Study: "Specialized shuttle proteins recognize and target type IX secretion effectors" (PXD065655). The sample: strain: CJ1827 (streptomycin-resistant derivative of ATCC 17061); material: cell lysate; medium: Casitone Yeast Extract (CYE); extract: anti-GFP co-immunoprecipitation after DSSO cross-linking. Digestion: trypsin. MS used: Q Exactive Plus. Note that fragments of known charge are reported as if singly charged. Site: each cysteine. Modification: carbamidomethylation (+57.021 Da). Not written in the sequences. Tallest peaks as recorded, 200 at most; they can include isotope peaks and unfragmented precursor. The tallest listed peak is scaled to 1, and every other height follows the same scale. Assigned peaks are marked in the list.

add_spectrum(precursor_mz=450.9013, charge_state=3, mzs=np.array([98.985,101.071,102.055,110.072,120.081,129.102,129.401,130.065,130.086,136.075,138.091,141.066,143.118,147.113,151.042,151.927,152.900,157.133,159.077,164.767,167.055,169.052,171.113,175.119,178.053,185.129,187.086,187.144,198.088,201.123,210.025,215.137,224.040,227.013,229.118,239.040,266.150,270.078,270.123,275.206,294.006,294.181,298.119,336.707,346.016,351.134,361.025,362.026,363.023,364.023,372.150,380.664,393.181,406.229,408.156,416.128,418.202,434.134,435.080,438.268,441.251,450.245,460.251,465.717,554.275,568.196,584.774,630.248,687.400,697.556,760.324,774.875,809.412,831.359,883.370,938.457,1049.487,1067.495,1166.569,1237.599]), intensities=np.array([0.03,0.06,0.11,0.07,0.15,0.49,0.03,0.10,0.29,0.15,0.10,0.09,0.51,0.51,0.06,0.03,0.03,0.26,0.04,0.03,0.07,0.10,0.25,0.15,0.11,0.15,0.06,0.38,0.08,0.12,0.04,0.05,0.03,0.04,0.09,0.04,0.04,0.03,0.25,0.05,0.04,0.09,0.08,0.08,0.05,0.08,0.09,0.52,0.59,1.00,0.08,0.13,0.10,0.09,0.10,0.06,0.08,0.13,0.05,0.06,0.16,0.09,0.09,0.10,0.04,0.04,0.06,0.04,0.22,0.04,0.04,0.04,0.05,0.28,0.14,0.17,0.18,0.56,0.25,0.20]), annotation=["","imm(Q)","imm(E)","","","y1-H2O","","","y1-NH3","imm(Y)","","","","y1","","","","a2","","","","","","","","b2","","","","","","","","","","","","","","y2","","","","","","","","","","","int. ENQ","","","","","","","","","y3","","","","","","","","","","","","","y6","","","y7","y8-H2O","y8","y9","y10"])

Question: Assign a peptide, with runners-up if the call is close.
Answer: IAVEENQEYKK, probability 99%

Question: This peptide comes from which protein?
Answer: LysM domain-containing protein (SAMN05444388_105125, A0A1M5NU33), residues 410 to 420 (not unique: other genes encoding it, 1).

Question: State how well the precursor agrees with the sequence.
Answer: Taking 450.9015 as the calculated m/z, the error equals -0.5 ppm.